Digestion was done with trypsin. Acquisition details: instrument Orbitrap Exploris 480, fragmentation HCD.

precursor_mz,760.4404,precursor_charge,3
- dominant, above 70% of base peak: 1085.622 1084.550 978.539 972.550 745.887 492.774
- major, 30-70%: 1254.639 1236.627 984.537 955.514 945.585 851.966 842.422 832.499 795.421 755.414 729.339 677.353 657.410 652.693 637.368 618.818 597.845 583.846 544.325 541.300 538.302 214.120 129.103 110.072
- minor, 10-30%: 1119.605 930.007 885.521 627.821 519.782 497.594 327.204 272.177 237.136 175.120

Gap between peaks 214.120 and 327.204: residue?
The peaks are 113.084 apart, matching leucine or isoleucine (L/I) with residue mass 113.084.

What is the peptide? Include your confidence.
VNIVLHGHNPILSDIIVQAAR 99%

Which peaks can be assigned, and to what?
imm H (110.072), y1 (175.120), b2 (214.120), b3 (327.204), b9^2 (492.774), b10^2 (541.300), y5 (544.325), b11^2 (597.845), y6 (657.410), b14^2 (755.414), y8 (885.521), y9-NH3 (955.514), y9 (972.550), b9 (984.537), y10 (1085.622)

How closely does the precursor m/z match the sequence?
Theory gives m/z 760.4376; the error is then +3.7 ppm.

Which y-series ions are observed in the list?
y1, y5, y6, y8, y9 and y10.

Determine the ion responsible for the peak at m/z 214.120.
The peak at m/z 214.120 is assigned to b2, which represents the first 2 residues (VN), charge 1+.

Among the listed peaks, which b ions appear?
b2, b3, b9, b10, b11 and b14.